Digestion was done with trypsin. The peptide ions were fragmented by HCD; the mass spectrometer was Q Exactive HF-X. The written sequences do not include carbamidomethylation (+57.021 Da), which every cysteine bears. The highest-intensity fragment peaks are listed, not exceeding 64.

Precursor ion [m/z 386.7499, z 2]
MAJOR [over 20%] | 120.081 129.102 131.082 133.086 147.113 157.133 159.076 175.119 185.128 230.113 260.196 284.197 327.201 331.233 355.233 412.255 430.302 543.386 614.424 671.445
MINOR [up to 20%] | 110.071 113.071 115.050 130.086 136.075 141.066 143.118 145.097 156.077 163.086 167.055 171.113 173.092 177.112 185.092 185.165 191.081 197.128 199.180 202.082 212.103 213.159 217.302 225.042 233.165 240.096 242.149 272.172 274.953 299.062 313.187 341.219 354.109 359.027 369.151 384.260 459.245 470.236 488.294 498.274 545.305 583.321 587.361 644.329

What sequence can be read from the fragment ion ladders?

The 2+ precursor at m/z 386.7499 corresponds to a neutral mass of 771.485 Da.

In the y series, reading runs from the C-terminus and begins at water plus a proton (19.018):
y1 147.113: +128.095 = K
y2 260.196: +113.083 = L/I
y3 331.233: +71.037 = A
y4 430.302: +99.069 = V
y5 543.386: +113.084 = L/I
y6 614.424: +71.038 = A
y7 671.445: +57.021 = G
Going from the last y ion to the whole peptide (MH+): 101.05 = T

b series, read from the N-terminus, starting from a proton (1.007):
b2 159.076: +158.069 = a gap that fits A + S, or G + T (order open)
b3 230.113: +71.037 = A

The peptide matched here is TGALVAIK; its mass is calculated as 771.485 Da. The ladders do not distinguish L from I.

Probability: 0.99
Assigned peaks: [(147.113, "y1"), (260.196, "y2"), (331.233, "y3"), (430.302, "y4"), (543.386, "y5"), (614.424, "y6"), (671.445, "y7"), (159.076, "b2"), (230.113, "b3"), (129.102, "y1-H2O"), (130.086, "y1-NH3"), (141.066, "b2-H2O"), (212.103, "b3-H2O"), (131.082, "a2"), (143.118, "internal VA-CO"), (157.133, "internal AL-CO"), (171.113, "internal VA"), (185.128, "internal AL"), (185.165, "internal LV-CO"), (213.159, "internal LV"), (242.149, "internal GAL"), (284.197, "internal ALV"), (341.219, "internal GALV"), (355.233, "internal ALVA")]